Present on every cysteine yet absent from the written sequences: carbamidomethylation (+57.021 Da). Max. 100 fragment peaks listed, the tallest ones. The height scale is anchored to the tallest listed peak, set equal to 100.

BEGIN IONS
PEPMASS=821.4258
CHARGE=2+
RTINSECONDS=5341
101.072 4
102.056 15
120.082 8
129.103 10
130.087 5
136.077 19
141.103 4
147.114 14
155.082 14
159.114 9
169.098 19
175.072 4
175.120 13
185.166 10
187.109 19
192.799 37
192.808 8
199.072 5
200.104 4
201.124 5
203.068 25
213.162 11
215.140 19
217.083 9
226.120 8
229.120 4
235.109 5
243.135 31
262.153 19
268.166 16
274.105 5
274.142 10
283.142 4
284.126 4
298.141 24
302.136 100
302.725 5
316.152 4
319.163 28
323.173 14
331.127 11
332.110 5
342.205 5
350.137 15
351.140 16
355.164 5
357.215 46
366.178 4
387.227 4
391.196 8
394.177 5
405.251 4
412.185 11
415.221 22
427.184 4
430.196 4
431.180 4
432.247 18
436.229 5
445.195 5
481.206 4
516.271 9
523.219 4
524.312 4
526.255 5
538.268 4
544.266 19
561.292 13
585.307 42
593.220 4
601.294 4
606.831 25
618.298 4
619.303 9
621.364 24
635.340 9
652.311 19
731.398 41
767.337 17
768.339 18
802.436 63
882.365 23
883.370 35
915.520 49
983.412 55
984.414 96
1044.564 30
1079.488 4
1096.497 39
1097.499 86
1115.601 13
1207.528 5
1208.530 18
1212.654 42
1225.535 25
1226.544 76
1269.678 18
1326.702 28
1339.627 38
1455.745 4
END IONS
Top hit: VSEGGPAEIAGLQ(+0.98)IGDK 99%
Modifications: deamidation on Q13
Chemical formula: C70H116N18O27
Theoretical neutral mass: 1640.8257 Da
Precursor error: +6.9 ppm
Matched intensity: 38%
Protein match: Tax1-binding protein 3 (TAX1BP3, O14907)
Protein positions: 60-76
Taxon: Homo sapiens
Observed mass: 1640.837 Da
Residues whose order the peaks leave open: V1-S2, G11-L12, G15-D16
Ions assigned:
147.11,y1
319.16,y3
432.25,y4
561.29,y5
731.40,y7
802.44,y8
915.52,y9
1044.56,y10
1115.60,y11
1212.65,y12
606.83,y12 2+
1269.68,y13
635.34,y13 2+
1326.70,y14
1455.75,y15
187.11,b2
316.15,b3
430.20,b5
129.10,y1-H2O
130.09,y1-NH3
302.14,y3-NH3
415.22,y4-NH3
544.27,y5-NH3
169.10,b2-H2O
298.14,b3-H2O
355.16,b4-H2O
412.19,b5-H2O
159.11,a2
226.12,internal GPA
274.11,internal SEG
283.14,internal GGPA
331.13,internal SEGG
102.06,Imm-E

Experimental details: Taxonomy: Homo sapiens. Peptides were generated by digestion with trypsin. Fragment ions were generated by HCD.